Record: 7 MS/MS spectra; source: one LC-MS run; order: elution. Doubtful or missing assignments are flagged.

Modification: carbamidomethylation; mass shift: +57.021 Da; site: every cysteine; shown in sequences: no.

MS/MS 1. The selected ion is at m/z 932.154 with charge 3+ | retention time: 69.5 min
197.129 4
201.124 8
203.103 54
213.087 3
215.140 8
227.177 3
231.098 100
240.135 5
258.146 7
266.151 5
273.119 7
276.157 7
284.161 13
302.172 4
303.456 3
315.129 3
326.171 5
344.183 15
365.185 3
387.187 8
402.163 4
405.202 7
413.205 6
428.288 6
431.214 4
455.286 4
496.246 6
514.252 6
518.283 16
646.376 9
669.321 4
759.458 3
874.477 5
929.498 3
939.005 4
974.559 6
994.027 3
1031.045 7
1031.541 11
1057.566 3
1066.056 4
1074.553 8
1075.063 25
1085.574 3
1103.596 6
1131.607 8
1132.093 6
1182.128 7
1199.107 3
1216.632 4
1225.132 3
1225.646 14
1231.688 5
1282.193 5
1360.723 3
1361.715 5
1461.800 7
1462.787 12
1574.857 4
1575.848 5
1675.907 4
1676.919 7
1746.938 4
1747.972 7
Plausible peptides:
- TEISTLSGQ(+0.98)EATLTEKESQLKLEEK at M+1 - tentative, 55%
- TEISTLSGQEATLTEKESQLKLEEK at M+2 - doubtful, 35%
Deamidation and a 13C precursor both add about 1 Da.
From protein: Microtubule-associated protein (MAP2, A0ABI7YUH5)
Location: 586-610
What each peak is, taking the likeliest candidate:
197.129 4 TL-H2O internal
201.124 8 IS internal
203.103 54 y3 2+
213.087 3 b2-H2O
215.140 8 TL internal
227.177 3 unknown
231.098 100 b2
240.135 5 unknown
258.146 7 y2-H2O
266.151 5 unknown
273.119 7 unknown
276.157 7 y2
284.161 13 IST-H2O internal
302.172 4 IST internal
303.456 3 unknown
315.129 3 unknown
326.171 5 b3-H2O
344.183 15 b3
365.185 3 unknown
387.187 8 y3-H2O
402.163 4 unknown
405.202 7 y3
413.205 6 b4-H2O
428.288 6 unknown
431.214 4 b4
455.286 4 unknown
496.246 6 unknown
514.252 6 b5-H2O
518.283 16 y4
646.376 9 y5
669.321 4 unknown
759.458 3 y6
874.477 5 unknown
929.498 3 y16-H2O 2+
939.005 4 unknown
974.559 6 y8
994.027 3 y17-H2O 2+
1031.045 7 unknown
1031.541 11 y18 2+
1057.566 3 unknown
1066.056 4 y19-H2O 2+
1074.553 8 b20 2+
1075.063 25 y19 2+
1085.574 3 y9-H2O
1103.596 6 y9
1131.607 8 y20 2+
1132.093 6 unknown
1182.128 7 y21 2+
1199.107 3 unknown
1216.632 4 y22-H2O 2+
1225.132 3 unknown
1225.646 14 y22 2+
1231.688 5 y10
1282.193 5 y23 2+
1360.723 3 y11
1361.715 5 y11 isotope
1461.800 7 y12
1462.787 12 unknown
1574.857 4 y13
1575.848 5 y13 isotope
1675.907 4 y14
1676.919 7 y14 isotope
1746.938 4 y15
1747.972 7 unknown

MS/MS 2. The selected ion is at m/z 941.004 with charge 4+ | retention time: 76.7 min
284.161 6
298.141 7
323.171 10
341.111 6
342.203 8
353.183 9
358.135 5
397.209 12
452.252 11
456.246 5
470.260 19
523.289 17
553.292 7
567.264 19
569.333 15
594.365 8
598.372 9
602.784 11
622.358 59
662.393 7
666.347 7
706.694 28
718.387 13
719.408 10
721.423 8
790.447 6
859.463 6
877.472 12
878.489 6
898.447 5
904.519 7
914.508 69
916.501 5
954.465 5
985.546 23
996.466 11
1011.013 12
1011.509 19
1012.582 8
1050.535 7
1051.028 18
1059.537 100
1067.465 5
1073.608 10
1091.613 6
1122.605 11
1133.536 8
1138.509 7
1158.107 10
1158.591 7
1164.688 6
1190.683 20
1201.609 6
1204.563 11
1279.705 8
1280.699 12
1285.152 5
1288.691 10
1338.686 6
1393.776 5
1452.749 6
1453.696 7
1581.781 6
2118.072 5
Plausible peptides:
- VEIQVPKPAEVPASPVPPQTLENSEHAPVSQLQSR at M+2 - fairly confident, 90%
Bond coverage: 14 of 34
From protein: Septin-type G domain-containing protein (SEPTIN9, A0ABI8A1R4)
Location: 256-290
What each peak is:
284.161 6 SPV internal
298.141 7 PAE internal
323.171 10 PPQ internal
341.111 6 unknown
342.203 8 b3
353.183 9 PASP internal
358.135 5 unknown
397.209 12 PAEV internal
452.252 11 b4-H2O
456.246 5 unknown
470.260 19 b4
523.289 17 PKPAE internal
553.292 7 y10-NH3 2+
567.264 19 unknown
569.333 15 b5
594.365 8 unknown
598.372 9 unknown
602.784 11 unknown
622.358 59 PKPAEV internal
662.393 7 unknown
666.347 7 PPQTLE internal
706.694 28 y19 3+
718.387 13 y6
719.408 10 unknown
721.423 8 unknown
790.447 6 unknown
859.463 6 unknown
877.472 12 unknown
878.489 6 unknown
898.447 5 y16 2+
904.519 7 unknown
914.508 69 y8
916.501 5 unknown
954.465 5 unknown
985.546 23 y9
996.466 11 unknown
1011.013 12 y18 2+
1011.509 19 y18 2+ isotope
1012.582 8 unknown
1050.535 7 y19-H2O 2+
1051.028 18 y19-NH3 2+
1059.537 100 y19 2+
1067.465 5 unknown
1073.608 10 b10-H2O
1091.613 6 b10
1122.605 11 y10
1133.536 8 unknown
1138.509 7 unknown
1158.107 10 unknown
1158.591 7 unknown
1164.688 6 unknown
1190.683 20 b11
1201.609 6 unknown
1204.563 11 unknown
1279.705 8 unknown
1280.699 12 unknown
1285.152 5 y24 2+
1288.691 10 unknown
1338.686 6 y12
1393.776 5 unknown
1452.749 6 unknown
1453.696 7 unknown
1581.781 6 y14
2118.072 5 y19

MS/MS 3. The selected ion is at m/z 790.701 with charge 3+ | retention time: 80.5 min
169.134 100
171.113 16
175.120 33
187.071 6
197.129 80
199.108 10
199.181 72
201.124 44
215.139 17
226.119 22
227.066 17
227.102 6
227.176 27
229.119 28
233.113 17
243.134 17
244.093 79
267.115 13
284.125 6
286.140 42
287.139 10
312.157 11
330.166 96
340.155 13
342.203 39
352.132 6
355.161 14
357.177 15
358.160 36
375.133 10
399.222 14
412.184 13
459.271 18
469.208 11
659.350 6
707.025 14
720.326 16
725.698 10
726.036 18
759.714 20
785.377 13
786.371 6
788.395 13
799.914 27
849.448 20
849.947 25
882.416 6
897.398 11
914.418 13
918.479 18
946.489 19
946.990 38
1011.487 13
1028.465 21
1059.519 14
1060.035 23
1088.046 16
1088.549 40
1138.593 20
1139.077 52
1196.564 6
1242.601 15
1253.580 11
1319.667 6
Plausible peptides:
- DQLGKNEEGGPQEGILEDMPVD - fairly confident, 90%
Bond coverage: 9 of 21
From protein: Alpha-synuclein (SNCA, A0ABI7Y1E3)
Location: 98-119
What each peak is:
169.134 100 unknown
171.113 16 unknown
175.120 33 unknown
187.071 6 unknown
197.129 80 unknown
199.108 10 unknown
199.181 72 unknown
201.124 44 unknown
215.139 17 unknown
226.119 22 unknown
227.066 17 b2-NH3
227.102 6 unknown
227.176 27 unknown
229.119 28 unknown
233.113 17 y2
243.134 17 unknown
244.093 79 b2
267.115 13 unknown
284.125 6 unknown
286.140 42 unknown
287.139 10 unknown
312.157 11 y3-H2O
330.166 96 y3
340.155 13 unknown
342.203 39 unknown
352.132 6 unknown
355.161 14 PQE internal
357.177 15 b3
358.160 36 LED internal
375.133 10 unknown
399.222 14 unknown
412.184 13 GPQE internal
459.271 18 unknown
469.208 11 unknown
659.350 6 unknown
707.025 14 unknown
720.326 16 b14 2+
725.698 10 unknown
726.036 18 unknown
759.714 20 unknown
785.377 13 b7
786.371 6 unknown
788.395 13 unknown
799.914 27 unknown
849.448 20 unknown
849.947 25 unknown
882.416 6 unknown
897.398 11 b8-NH3
914.418 13 b8
918.479 18 unknown
946.489 19 unknown
946.990 38 unknown
1011.487 13 unknown
1028.465 21 b10
1059.519 14 unknown
1060.035 23 unknown
1088.046 16 unknown
1088.549 40 unknown
1138.593 20 unknown
1139.077 52 unknown
1196.564 6 unknown
1242.601 15 unknown
1253.580 11 b12
1319.667 6 unknown

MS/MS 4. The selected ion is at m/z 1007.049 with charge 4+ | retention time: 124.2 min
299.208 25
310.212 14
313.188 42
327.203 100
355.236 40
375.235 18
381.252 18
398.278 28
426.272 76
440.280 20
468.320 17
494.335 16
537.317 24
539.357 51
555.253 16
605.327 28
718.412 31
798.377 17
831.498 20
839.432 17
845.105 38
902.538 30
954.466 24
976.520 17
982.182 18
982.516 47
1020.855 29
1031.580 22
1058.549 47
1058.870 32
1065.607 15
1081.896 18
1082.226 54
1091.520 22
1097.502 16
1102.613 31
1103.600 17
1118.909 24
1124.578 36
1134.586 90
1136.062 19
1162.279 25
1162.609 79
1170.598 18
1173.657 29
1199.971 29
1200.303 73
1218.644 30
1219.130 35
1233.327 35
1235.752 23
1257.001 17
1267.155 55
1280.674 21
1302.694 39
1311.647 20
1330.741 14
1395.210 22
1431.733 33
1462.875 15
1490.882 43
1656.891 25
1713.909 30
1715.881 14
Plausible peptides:
- ALAAVLLQALDRPASPPAPGGSQQGPKEEAAEALLTETVR at M+2 - confident, 98%
Bond coverage: 21 of 39
From protein: VGF nerve growth factor inducible (VGF, A0ABI7W9E0)
Location: 82-121
What each peak is:
299.208 25 a4
310.212 14 unknown
313.188 42 LQA internal
327.203 100 b4
355.236 40 LLQ internal
375.235 18 y3
381.252 18 unknown
398.278 28 a5
426.272 76 b5
440.280 20 unknown
468.320 17 unknown
494.335 16 unknown
537.317 24 unknown
539.357 51 b6
555.253 16 PGGSQQ internal
605.327 28 y5
718.412 31 y6
798.377 17 unknown
831.498 20 y7
839.432 17 unknown
845.105 38 y25 3+
902.538 30 y8
954.466 24 unknown
976.520 17 y18-H2O 2+
982.182 18 y29 3+
982.516 47 y29 3+ isotope
1020.855 29 unknown
1031.580 22 y9
1058.549 47 unknown
1058.870 32 unknown
1065.607 15 unknown
1081.896 18 y32 3+
1082.226 54 y32 3+ isotope
1091.520 22 unknown
1097.502 16 unknown
1102.613 31 y10
1103.600 17 unknown
1118.909 24 unknown
1124.578 36 y33 3+
1134.586 90 y22 2+
1136.062 19 unknown
1162.279 25 y34 3+
1162.609 79 y34 3+ isotope
1170.598 18 unknown
1173.657 29 y11
1199.971 29 y35 3+
1200.303 73 y35 3+ isotope
1218.644 30 unknown
1219.130 35 unknown
1233.327 35 unknown
1235.752 23 b12
1257.001 17 unknown
1267.155 55 y25 2+
1280.674 21 unknown
1302.694 39 y12
1311.647 20 unknown
1330.741 14 unknown
1395.210 22 unknown
1431.733 33 y13
1462.875 15 a15
1490.882 43 b15
1656.891 25 y15
1713.909 30 y16
1715.881 14 unknown

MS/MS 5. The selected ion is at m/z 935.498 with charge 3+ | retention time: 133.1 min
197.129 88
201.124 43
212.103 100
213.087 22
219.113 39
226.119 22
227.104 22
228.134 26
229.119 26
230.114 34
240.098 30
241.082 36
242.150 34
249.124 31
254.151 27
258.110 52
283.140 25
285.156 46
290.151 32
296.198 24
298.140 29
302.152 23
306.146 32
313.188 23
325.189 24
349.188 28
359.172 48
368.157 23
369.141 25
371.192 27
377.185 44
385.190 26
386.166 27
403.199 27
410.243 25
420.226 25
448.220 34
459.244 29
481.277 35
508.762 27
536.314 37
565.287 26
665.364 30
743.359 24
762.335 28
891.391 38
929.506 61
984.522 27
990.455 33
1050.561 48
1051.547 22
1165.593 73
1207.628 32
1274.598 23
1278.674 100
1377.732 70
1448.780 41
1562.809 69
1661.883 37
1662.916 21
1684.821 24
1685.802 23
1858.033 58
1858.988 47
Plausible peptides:
- ASAFALQEQPVVNAVIDDAAKEVVYR at M+1 - fairly confident, 95%
Bond coverage: 13 of 25
From protein: Dihydrolipoyllysine-residue succinyltransferase component of 2-oxoglutarate dehydrogenase complex, mitochondrial (DLST, A0ABI8ACZ6)
Location: 293-318
What each peak is:
197.129 88 PV internal
201.124 43 ID-CO internal
212.103 100 b3-H2O
213.087 22 unknown
219.113 39 AF internal
226.119 22 QP internal
227.104 22 unknown
228.134 26 unknown
229.119 26 ID internal
230.114 34 b3
240.098 30 QE-H2O internal
241.082 36 unknown
242.150 34 LQ internal
249.124 31 unknown
254.151 27 unknown
258.110 52 QE internal
283.140 25 unknown
285.156 46 VNA internal
290.151 32 AFA internal
296.198 24 PVV internal
298.140 29 unknown
302.152 23 unknown
306.146 32 SAF internal
313.188 23 ALQ internal
325.189 24 QPV internal
349.188 28 a4
359.172 48 b4-H2O
368.157 23 QEQ-H2O internal
369.141 25 unknown
371.192 27 LQE internal
377.185 44 b4
385.190 26 unknown
386.166 27 QEQ internal
403.199 27 unknown
410.243 25 PVVN internal
420.226 25 y3-NH3
448.220 34 b5
459.244 29 unknown
481.277 35 PVVNA internal
508.762 27 unknown
536.314 37 y4
565.287 26 unknown
665.364 30 y5
743.359 24 unknown
762.335 28 unknown
891.391 38 unknown
929.506 61 y17 2+
984.522 27 y18-H2O 2+
990.455 33 unknown
1050.561 48 y9
1051.547 22 unknown
1165.593 73 y10
1207.628 32 unknown
1274.598 23 unknown
1278.674 100 y11
1377.732 70 y12
1448.780 41 y13
1562.809 69 y14
1661.883 37 y15
1662.916 21 unknown
1684.821 24 unknown
1685.802 23 unknown
1858.033 58 y17
1858.988 47 unknown

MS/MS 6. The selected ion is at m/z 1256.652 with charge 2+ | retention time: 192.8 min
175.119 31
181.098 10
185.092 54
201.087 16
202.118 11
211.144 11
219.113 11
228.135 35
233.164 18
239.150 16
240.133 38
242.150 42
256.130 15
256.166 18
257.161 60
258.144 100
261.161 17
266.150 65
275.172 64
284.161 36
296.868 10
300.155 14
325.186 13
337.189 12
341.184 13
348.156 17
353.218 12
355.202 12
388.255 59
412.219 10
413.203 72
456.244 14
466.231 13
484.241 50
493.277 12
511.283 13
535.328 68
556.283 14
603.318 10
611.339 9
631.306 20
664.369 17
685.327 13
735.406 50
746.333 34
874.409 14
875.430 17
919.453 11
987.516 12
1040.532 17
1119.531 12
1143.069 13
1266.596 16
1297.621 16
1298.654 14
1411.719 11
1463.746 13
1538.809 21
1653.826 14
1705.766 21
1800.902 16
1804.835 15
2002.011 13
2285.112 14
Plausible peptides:
- GVAPSVEAFDKLMNSMVAEFLQK at M+1 - confident, 99%
Bond coverage: 13 of 22
From protein: Adenylyl cyclase-associated protein (CAP2, A0ABI7YY55)
Location: 157-179
What each peak is:
175.119 31 unknown
181.098 10 unknown
185.092 54 unknown
201.087 16 unknown
202.118 11 unknown
211.144 11 unknown
219.113 11 unknown
228.135 35 b3
233.164 18 unknown
239.150 16 unknown
240.133 38 unknown
242.150 42 unknown
256.130 15 APS internal
256.166 18 unknown
257.161 60 y2-H2O
258.144 100 y2-NH3
261.161 17 unknown
266.150 65 PSV-H2O internal
275.172 64 y2
284.161 36 PSV internal
296.868 10 unknown
300.155 14 VEA internal
325.186 13 b4
337.189 12 unknown
341.184 13 unknown
348.156 17 EAF internal
353.218 12 unknown
355.202 12 unknown
388.255 59 y3
412.219 10 b5
413.203 72 PSVE internal
456.244 14 unknown
466.231 13 unknown
484.241 50 PSVEA internal
493.277 12 b6-H2O
511.283 13 b6
535.328 68 y4
556.283 14 unknown
603.318 10 unknown
611.339 9 unknown
631.306 20 PSVEAF internal
664.369 17 y5
685.327 13 unknown
735.406 50 y6
746.333 34 unknown
874.409 14 unknown
875.430 17 unknown
919.453 11 unknown
987.516 12 unknown
1040.532 17 unknown
1119.531 12 unknown
1143.069 13 unknown
1266.596 16 unknown
1297.621 16 y11
1298.654 14 unknown
1411.719 11 unknown
1463.746 13 unknown
1538.809 21 y13
1653.826 14 y14
1705.766 21 unknown
1800.902 16 y15
1804.835 15 unknown
2002.011 13 unknown
2285.112 14 unknown

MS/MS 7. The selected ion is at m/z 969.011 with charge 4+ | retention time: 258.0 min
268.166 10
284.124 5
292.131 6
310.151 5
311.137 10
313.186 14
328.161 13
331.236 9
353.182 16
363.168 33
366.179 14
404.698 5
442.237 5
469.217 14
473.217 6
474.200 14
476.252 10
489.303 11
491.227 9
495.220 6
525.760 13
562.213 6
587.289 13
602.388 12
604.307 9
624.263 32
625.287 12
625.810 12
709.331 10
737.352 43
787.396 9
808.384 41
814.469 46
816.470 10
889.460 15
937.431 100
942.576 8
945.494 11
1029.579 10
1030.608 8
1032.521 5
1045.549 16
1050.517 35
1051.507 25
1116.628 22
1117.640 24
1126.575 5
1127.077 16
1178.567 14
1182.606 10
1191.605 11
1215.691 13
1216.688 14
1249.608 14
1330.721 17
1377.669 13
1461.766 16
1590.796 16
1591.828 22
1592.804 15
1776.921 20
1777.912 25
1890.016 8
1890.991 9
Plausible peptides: unidentified

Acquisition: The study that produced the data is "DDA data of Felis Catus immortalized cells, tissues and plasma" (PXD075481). Sample: Felis catus. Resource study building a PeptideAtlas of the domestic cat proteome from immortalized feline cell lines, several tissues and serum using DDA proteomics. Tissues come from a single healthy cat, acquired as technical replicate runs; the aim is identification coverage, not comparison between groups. Recorded for this sample: material: brain tissue; health: healthy. Proteolysis: trypsin. Instrument used: Q Exactive HF. Fragmentation used: HCD.